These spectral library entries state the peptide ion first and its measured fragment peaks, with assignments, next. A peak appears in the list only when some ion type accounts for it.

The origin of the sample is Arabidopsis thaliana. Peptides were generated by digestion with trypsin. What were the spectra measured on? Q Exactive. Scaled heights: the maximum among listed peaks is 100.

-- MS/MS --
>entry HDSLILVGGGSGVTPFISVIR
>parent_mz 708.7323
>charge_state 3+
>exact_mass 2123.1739
mz=175.119 int=26 = y1
mz=201.124 int=12 = internal SL
mz=217.134 int=13 = internal PF-CO
mz=245.128 int=14 = internal PF
mz=253.093 int=20 = b2
mz=340.124 int=10 = b3
mz=416.261 int=7 = y7^2+
mz=425.215 int=2 = a4
mz=435.199 int=10 = b4-H2O
mz=453.208 int=24 = b4
mz=474.305 int=19 = y4
mz=538.297 int=12 = a5
mz=566.294 int=54 = b5
mz=587.386 int=20 = y5
mz=679.378 int=54 = b6
mz=734.455 int=20 = y6
mz=778.444 int=25 = b7
mz=831.509 int=100 = y7
mz=932.560 int=46 = y8
mz=1031.623 int=4 = y9
mz=1075.554 int=2 = b12-H2O
mz=1088.653 int=16 = y10
mz=1093.560 int=10 = b12
mz=1346.740 int=12 = y14
How sure: near certain

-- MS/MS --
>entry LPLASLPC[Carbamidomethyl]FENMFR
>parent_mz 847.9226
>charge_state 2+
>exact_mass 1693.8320
mz=120.081 int=9 = imm. F
mz=175.119 int=10 = y1
mz=183.149 int=36 = a2
mz=201.123 int=3 = internal SL
mz=211.144 int=43 = b2
mz=254.150 int=2 = internal LAS-H2O
mz=258.090 int=2 = internal PC[Carbamidomethyl]
mz=272.162 int=1 = internal LAS
mz=282.181 int=24 = internal PLA
mz=324.228 int=4 = b3
mz=369.215 int=9 = internal PLAS
mz=395.266 int=6 = b4
mz=405.158 int=1 = internal PC[Carbamidomethyl]F
mz=454.302 int=4 = a5
mz=464.286 int=10 = b5-H2O
mz=482.298 int=5 = b5
mz=534.202 int=4 = internal PC[Carbamidomethyl]FE
mz=550.733 int=2 = y8^2+
mz=567.271 int=7 = y4
mz=843.371 int=4 = y6
mz=1003.412 int=4 = y7
mz=1083.449 int=4 = y8-NH3
mz=1100.465 int=100 = y8
mz=1213.536 int=11 = y9
mz=1300.588 int=27 = y10
mz=1371.630 int=21 = y11
mz=1484.709 int=13 = y12
How sure: near certain